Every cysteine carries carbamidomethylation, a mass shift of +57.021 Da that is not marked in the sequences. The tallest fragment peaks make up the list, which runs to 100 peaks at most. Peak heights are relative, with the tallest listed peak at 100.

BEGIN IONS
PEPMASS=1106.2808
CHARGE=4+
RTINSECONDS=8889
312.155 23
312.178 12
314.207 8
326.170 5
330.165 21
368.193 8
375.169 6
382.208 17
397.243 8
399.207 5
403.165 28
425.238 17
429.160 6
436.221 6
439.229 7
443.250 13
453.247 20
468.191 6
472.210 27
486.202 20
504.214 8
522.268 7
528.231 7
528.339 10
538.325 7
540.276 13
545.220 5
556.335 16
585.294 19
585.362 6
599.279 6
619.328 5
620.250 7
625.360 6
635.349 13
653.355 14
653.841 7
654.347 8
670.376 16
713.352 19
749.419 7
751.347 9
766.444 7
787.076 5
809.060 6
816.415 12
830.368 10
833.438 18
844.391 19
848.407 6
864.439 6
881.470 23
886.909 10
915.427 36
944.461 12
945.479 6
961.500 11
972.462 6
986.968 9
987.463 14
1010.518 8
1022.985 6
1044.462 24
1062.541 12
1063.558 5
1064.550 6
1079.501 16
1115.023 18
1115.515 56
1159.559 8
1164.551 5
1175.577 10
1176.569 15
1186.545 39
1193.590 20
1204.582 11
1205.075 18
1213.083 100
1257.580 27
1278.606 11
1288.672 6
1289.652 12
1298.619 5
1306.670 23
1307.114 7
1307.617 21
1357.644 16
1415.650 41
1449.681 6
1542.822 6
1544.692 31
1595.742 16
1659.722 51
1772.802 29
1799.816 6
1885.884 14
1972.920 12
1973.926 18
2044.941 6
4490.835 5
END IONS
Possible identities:
1. LESLLNYQTMICEITGMPVANASLLDEGTAAAEAMQLCHR [99%]
Modified residues: only the fixed ones | Chemical formula: C186H305N51O63S5 | Monoisotopic mass: 4421.0834 Da | Precursor error: +2.4 ppm | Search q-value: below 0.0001 | Organism: Dicentrarchus labrax | Observed mass: 4421.094 Da
Identified fragments:
  312.155 b3-H2O
  312.178 y2
  314.207 internal-SLL
  330.165 b3
  382.208 internal-PVAN
  399.207 internal-MPVA
  403.165 internal-ICE
  425.238 b4-H2O
  443.250 b4
  453.247 internal-PVANA
  472.210 y3
  504.214 internal-CEIT
  528.339 a5
  538.325 b5-H2O
  540.276 internal-PVANAS
  556.335 b5
  585.294 y4
  653.355 b6-NH3
  670.376 b6
  713.352 y5
  809.060 y23+++
  816.415 b7-NH3
  830.368 y15++
  833.438 b7
  844.391 y6
  886.909 y16++
  915.427 y7
  944.461 b8-NH3
  961.500 b8
  986.968 y18++
  987.463 y18++ iso1
  1044.462 y8
  1062.541 b9
  1079.501 y20++
  1115.023 y21++
  1115.515 y9
  1164.551 y22++
  1175.577 b10-H2O
  1176.569 b10-NH3
  1186.545 y10
  1193.590 b10
  1204.582 y23-NH3++
  1205.075 y23-NH3++ iso1
  1213.083 y23++
  1257.580 y11
  1278.606 y24++
  1288.672 b11-H2O
  1289.652 b11-NH3
  1306.670 b11
  1307.114 y25++
  1307.617 y25++ iso1
  1357.644 y26++
  1415.650 y13
  1449.681 b12-NH3
  1544.692 y14
  1595.742 b13
  1659.722 y15
  1772.802 y16
  1885.884 y17
  1972.920 y18
  1973.926 y18 iso1

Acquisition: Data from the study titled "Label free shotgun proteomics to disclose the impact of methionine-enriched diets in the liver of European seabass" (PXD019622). Organism(s): Dicentrarchus labrax. Conditions of this sample: material: liver; time: 85 days of feeding. The enzyme used for digestion was trypsin. Which instrument? Q Exactive.